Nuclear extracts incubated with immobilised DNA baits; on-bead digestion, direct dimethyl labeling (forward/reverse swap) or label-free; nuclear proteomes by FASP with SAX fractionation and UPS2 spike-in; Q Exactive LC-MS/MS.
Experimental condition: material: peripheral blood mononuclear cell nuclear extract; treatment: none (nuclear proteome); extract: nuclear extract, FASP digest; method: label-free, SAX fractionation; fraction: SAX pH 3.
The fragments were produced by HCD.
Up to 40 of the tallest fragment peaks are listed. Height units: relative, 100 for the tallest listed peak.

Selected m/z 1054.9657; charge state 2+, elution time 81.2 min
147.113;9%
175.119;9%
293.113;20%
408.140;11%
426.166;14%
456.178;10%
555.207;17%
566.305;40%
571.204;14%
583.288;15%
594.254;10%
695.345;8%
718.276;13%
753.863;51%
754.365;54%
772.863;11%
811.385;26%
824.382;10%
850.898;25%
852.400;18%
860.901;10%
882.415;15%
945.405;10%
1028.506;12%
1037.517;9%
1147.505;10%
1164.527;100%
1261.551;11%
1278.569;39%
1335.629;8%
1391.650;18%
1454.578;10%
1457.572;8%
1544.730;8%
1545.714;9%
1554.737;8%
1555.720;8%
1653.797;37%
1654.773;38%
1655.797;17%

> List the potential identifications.
FDYEYLNPNEEEPNAHK
Probability: 0.99

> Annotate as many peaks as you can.
mz,ion
147.113,y1
408.140,int(DYE)
426.166,b3
456.178,int(YEY)
555.207,b4
566.305,y5
571.204,int(DYEY)
695.345,y6
718.276,b5
824.382,y7
945.405,b7
1147.505,y10-NH3
1164.527,y10
1261.551,y11-NH3
1278.569,y11
1391.650,y12
1554.737,y13

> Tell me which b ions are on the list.
b3, b4, b5 and b7.

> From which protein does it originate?
Nuclear factor of activated T-cells, cytoplasmic 2 (NFATC2, Q13469), residues 34 to 50.

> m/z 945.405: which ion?
Ion b7 is the peak at m/z 945.405: the first 7 residues (FDYEYLN), charge 1+.